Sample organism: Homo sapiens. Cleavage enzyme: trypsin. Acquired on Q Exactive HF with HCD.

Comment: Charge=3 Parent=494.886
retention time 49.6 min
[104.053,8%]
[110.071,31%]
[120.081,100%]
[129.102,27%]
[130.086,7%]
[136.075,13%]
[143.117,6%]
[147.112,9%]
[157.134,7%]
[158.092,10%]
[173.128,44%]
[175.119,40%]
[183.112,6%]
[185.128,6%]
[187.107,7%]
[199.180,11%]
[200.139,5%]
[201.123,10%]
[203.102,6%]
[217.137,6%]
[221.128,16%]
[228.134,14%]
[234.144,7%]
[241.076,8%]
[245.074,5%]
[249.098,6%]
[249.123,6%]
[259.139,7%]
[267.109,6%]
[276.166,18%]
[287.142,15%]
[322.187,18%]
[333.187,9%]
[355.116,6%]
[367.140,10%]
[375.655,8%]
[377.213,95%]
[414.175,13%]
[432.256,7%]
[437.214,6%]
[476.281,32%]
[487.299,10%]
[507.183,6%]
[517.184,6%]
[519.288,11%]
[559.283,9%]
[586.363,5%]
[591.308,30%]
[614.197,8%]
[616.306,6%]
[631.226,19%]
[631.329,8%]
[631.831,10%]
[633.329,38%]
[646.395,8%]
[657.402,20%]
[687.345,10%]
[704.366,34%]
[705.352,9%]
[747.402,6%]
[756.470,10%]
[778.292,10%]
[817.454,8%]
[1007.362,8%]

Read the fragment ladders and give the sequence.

The precursor sits at m/z 494.886 with charge 3+, so the neutral mass is 1481.636 Da.

y fragments, read from the C-terminus, starting with one water and one proton (19.018):
y1 175.119: +156.101 = R
y2 276.166: +101.047 = T
y3 377.213: +101.047 = T
y4 476.281: +99.068 = V
y5 591.308: +115.027 = D
y6 705.352: +114.044 = N
From the last y ion to the intact peptide (MH+): 777.29 = unidentified residues

The b series goes from the N-terminus, and its starting value is a proton (1.007):
b(n) 414.175: +413.168 = unidentified residues
b(n) 517.184: +103.009 = C
b(n) 631.226: +114.042 = N
b(n) 778.292: +147.066 = F
b(n) 1007.362: +229.070 = possibly D + N

The steps fix {413.168}CNFNDVTTR, where a mass stands for residues that they leave open.

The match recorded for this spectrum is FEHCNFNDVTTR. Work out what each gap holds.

413.168 = FEH (calculated 413.170)
Total: 1481.636 Da calculated, 1481.636 Da from the precursor.

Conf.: high, 99%
Peak assignments: y1 +R at 175.119, y2 +T at 276.166, y3 +T at 377.213, y4 +V at 476.281, y5 +D at 591.308, y6 +N at 705.352, b3 +FEH at 414.175, b4 +C at 517.184, b5 +N at 631.226, b6 +F at 778.292, b8 +ND at 1007.362, y1-NH3 at 158.092, y2-NH3 at 259.139, y6-H2O at 687.345, b5-NH3 at 614.197, a2 at 249.123, internal TT at 203.102, internal HC at 241.076, internal EH-H2O at 249.098, internal EH at 267.109, internal HCN at 355.116, imm(H) at 110.071, imm(F) at 120.081
Further peaks fit a co-eluting peptide: SLQEEHVAVAQLR, charge 3, m/z 493.93; its peaks: b2 at 201.123, y4 at 487.299, y5 at 586.363, y6 at 657.402, y7 at 756.470